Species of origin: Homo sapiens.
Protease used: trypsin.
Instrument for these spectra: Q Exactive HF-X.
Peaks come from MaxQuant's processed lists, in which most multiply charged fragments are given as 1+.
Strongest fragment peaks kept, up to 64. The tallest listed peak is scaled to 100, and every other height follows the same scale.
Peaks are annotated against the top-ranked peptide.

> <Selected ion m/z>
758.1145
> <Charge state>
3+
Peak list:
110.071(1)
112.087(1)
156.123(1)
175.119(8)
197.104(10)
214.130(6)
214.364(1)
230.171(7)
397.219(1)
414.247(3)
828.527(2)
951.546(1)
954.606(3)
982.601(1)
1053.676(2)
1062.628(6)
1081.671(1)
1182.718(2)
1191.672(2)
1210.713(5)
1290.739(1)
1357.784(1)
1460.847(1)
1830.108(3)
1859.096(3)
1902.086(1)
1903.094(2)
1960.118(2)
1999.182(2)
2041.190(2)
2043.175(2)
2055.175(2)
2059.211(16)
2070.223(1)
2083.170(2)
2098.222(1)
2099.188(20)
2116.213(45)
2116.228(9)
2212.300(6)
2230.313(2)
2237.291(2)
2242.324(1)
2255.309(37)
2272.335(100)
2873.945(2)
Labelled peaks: 112.087 [Imm-R-NH3], 175.119 [y1], 197.104 [b2-NH3], 214.130 [b2], 230.171 [whole tag], 397.219 [y4-NH3], 414.247 [y4], 828.527 [y6], 954.606 [a8], 982.601 [b8], 1053.676 [a9], 1062.628 [y8], 1081.671 [b9], 1182.718 [a10], 1191.672 [y9], 1210.713 [b10], 1290.739 [y10], 1357.784 [b11], 1460.847 [y12], 1859.096 [b14], 2041.190 [y16-H2O], 2059.211 [y16], 2070.223 [a17], 2098.222 [b17], 2272.335 [precursor]
Top candidate: GRPSGK[TMT6plex]GIVEFSGK[TMT6plex]PAAR
Assignment confidence: 99%
Chemical formula: C95[13C]8H172N28[15N]2O27
Theoretical neutral mass: 2271.3217 Da
Error: -0.0 ppm
Cleavages seen: 9 of 17
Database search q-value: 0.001
Source protein: Non-POU domain-containing octamer-binding protein (NONO, Q15233)
Protein positions: 185-202
Protein's organism: Homo sapiens
Measured neutral mass: 2271.322 Da
Order not shown by the fragments: G1-R2, P3-K6, G7-I8, G13-K14, P15-A17